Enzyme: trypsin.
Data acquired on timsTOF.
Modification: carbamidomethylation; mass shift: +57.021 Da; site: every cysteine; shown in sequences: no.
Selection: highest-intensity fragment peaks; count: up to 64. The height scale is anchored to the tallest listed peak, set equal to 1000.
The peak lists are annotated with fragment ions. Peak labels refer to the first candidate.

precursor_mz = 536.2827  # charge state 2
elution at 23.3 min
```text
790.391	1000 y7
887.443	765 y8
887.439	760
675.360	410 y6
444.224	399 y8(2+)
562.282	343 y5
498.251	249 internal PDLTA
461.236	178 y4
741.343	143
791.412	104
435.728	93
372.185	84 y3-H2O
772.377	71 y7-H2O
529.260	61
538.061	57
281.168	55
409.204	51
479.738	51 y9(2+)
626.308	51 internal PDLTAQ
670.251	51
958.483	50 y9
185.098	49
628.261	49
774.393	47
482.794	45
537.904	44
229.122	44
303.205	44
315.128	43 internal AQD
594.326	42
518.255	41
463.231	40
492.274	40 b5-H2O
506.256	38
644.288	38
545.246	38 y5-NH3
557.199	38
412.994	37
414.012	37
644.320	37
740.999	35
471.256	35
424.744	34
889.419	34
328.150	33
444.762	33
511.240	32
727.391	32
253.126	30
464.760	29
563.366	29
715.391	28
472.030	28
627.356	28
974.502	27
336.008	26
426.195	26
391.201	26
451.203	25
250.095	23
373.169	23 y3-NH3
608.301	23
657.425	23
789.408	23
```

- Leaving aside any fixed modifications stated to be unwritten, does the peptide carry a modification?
  No, nothing to report.

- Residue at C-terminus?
  That is lysine (K).

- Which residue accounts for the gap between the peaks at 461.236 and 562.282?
  Observed difference: 101.046. Matching residue: threonine (T). Residue mass: 101.048.

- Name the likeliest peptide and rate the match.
  IAPDLTAQDK - 99%

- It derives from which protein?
  Dihydroorotate dehydrogenase (quinone), mitochondrial (DHODH, Q5E9W3), residues 255 to 264.

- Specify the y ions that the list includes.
  y4, y5, y6, y7, y8 and y9.